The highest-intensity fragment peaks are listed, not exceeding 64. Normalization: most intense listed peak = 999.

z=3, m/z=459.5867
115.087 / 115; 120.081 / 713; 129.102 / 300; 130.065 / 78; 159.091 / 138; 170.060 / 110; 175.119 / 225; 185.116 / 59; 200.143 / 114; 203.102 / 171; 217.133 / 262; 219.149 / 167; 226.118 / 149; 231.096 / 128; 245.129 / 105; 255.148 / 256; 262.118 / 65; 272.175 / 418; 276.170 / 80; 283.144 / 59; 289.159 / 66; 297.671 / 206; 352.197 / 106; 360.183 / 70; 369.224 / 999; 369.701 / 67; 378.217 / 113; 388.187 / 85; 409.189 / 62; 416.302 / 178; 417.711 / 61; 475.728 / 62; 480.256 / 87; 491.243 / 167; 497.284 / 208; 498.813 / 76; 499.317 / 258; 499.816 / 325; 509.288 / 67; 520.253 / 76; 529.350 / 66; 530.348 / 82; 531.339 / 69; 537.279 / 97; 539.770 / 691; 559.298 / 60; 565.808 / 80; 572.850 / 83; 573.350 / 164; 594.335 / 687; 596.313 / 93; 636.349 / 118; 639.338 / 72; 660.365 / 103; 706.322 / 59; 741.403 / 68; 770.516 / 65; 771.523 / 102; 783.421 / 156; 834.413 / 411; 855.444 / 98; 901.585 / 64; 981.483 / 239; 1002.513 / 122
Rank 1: VFKFNFPQPPR
Estimated confidence: 99%
Lower-ranked matches: none close
Precursor error: -1.3 ppm
Intensity explained: 50%
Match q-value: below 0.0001
From protein: ABC transporter related (Amuc_0996, B2UQT9)
Position in protein: 301-311
Species: Akkermansia muciniphila
Residues the ladder does not order: none
Peak identities:
115.087 / 115 = unassigned; 120.081 / 713 = immonium F; 129.102 / 300 = unassigned; 130.065 / 78 = unassigned; 159.091 / 138 = unassigned; 170.060 / 110 = unassigned; 175.119 / 225 = y1; 185.116 / 59 = y3(2+); 200.143 / 114 = unassigned; 203.102 / 171 = unassigned; 217.133 / 262 = int(FP-CO); 219.149 / 167 = a2; 226.118 / 149 = int(PQ); 231.096 / 128 = unassigned; 245.129 / 105 = int(FP); 255.148 / 256 = unassigned; 262.118 / 65 = int(FN); 272.175 / 418 = y2; 276.170 / 80 = int(FK); 283.144 / 59 = unassigned; 289.159 / 66 = y5-NH3(2+); 297.671 / 206 = y5(2+); 352.197 / 106 = y3-NH3; 360.183 / 70 = unassigned; 369.224 / 999 = y3; 369.701 / 67 = unassigned; 378.217 / 113 = unassigned; 388.187 / 85 = unassigned; 409.189 / 62 = int(FNF); 416.302 / 178 = unassigned; 417.711 / 61 = unassigned; 475.728 / 62 = unassigned; 480.256 / 87 = y4-NH3; 491.243 / 167 = unassigned; 497.284 / 208 = y4; 498.813 / 76 = unassigned; 499.317 / 258 = unassigned; 499.816 / 325 = unassigned; 509.288 / 67 = unassigned; 520.253 / 76 = unassigned; 529.350 / 66 = unassigned; 530.348 / 82 = unassigned; 531.339 / 69 = unassigned; 537.279 / 97 = int(FKFN); 539.770 / 691 = unassigned; 559.298 / 60 = unassigned; 565.808 / 80 = y9(2+); 572.850 / 83 = unassigned; 573.350 / 164 = unassigned; 594.335 / 687 = y5; 596.313 / 93 = unassigned; 636.349 / 118 = b5; 639.338 / 72 = y10(2+); 660.365 / 103 = unassigned; 706.322 / 59 = unassigned; 741.403 / 68 = y6; 770.516 / 65 = unassigned; 771.523 / 102 = unassigned; 783.421 / 156 = b6; 834.413 / 411 = unassigned; 855.444 / 98 = y7; 901.585 / 64 = unassigned; 981.483 / 239 = unassigned; 1002.513 / 122 = y8

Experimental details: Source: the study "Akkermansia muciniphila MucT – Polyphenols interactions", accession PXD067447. The origin of the sample is Akkermansia muciniphila ATCC BAA-835. The sample: strain: MucT (ATCC BAA-835); material: cells; medium: basal medium; treatment: vehicle control; time: 21 h. The proteins had been digested by trypsin. Note that the data were acquired on Orbitrap Exploris 480 with HCD fragmentation.